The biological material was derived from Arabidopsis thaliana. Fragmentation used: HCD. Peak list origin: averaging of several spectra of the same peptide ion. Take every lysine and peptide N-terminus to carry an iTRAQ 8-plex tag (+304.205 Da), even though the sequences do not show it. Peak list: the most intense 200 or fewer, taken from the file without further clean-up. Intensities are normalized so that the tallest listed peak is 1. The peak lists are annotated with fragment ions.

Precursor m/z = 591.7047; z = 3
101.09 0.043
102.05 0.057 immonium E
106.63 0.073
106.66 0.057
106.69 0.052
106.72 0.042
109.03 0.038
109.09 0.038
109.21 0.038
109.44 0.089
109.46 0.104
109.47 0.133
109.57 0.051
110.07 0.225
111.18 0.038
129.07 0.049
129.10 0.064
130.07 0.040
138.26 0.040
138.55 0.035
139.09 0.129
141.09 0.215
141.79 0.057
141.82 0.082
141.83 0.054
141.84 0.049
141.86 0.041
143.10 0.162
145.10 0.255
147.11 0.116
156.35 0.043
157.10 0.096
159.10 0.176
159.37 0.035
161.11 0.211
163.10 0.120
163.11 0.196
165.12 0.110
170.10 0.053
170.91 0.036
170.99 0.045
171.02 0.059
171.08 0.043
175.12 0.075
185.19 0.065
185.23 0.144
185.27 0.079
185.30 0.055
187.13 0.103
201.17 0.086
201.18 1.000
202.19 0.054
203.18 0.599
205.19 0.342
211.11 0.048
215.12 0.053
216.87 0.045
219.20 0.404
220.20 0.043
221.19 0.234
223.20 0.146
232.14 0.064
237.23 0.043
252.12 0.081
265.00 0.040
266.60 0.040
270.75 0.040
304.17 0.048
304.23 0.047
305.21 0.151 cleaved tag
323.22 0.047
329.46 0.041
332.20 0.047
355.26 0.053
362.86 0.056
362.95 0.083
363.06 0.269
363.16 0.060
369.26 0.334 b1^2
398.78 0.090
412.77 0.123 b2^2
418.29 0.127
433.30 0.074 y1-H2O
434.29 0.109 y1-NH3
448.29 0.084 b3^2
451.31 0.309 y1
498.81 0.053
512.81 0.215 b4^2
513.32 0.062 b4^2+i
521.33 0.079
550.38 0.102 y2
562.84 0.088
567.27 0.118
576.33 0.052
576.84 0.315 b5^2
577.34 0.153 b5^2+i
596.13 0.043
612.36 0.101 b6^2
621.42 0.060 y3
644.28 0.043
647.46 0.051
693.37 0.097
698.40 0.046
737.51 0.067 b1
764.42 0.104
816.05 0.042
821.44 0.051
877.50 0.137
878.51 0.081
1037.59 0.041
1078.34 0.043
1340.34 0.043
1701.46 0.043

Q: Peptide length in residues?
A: Number of residues: 8.

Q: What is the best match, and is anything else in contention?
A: KSAEQAVK
Confidence: secure

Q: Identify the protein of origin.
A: Monodehydroascorbate reductase 1, peroxisomal (MDAR1, Q9LFA3), residues 320 to 327; the same sequence is also encoded elsewhere (other genes: 1).

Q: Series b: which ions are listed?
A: b1, b2, b3, b4, b5 and b6.